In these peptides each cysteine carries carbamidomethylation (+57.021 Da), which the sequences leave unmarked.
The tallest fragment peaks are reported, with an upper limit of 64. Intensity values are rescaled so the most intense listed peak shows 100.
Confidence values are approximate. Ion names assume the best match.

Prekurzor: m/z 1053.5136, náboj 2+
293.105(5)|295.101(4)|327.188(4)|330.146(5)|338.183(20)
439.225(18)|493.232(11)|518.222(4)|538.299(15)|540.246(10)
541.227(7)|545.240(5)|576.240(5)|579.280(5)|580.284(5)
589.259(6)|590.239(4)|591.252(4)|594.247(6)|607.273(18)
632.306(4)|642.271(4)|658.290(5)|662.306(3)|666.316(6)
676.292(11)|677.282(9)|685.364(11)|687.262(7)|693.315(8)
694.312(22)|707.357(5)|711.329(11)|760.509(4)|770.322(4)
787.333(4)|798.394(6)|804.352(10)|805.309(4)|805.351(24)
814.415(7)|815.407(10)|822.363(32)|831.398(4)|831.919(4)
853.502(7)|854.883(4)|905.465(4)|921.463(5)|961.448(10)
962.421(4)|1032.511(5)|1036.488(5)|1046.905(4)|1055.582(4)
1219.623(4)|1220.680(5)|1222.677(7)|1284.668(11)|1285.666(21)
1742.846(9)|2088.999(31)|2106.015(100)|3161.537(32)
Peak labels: y2+ (338.183); y3+ (439.225); y4+ (538.299); y5+ (685.364); y6+ (814.415); y7+ (961.448); y10+ (1284.668); y14+ (1742.846); y15++ (921.463); b4+ (493.232); b5+ (607.273); b6+ (694.312); b7+ (822.363); b9+ (1032.511); y13-H2O++ (798.394); b5-H2O+ (589.259); b6-H2O+ (676.292); b6-NH3+ (677.282); b7-H2O+ (804.352); a5+ (579.280); prec+ (2106.015)
Rank 1: YTVENSQPLLM(ox)EFVTYR
Assignment confidence: almost certain
Mods: oxidation on M11; Monoisotopic mass: 2105.0139 Da; Precursor mass error: -0.6 ppm; Explained intensity: 52%; Protein match: Pyruvate dehydrogenase E1 component subunit alpha, mitochondrial (pda1, Q10489); Measured neutral mass: 2105.013 Da; Stretches of unproven order: Y1-T2, P8-L9, Y16-R17

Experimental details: Source organism: Schizosaccharomyces pombe 927. Anti-cMyc immunoprecipitation from mitochondria (Mg2+), short SDS-PAGE migration, Coomassie staining, in-gel trypsin digestion; nanoElute C18 Aurora column 100 min gradient, timsTOF Pro PASEF DDA, m/z 100-1700. Recorded for this sample: material: mitochondria; extract: anti-cMyc immunoprecipitate. The protease here was trypsin. Data acquired on timsTOF Pro.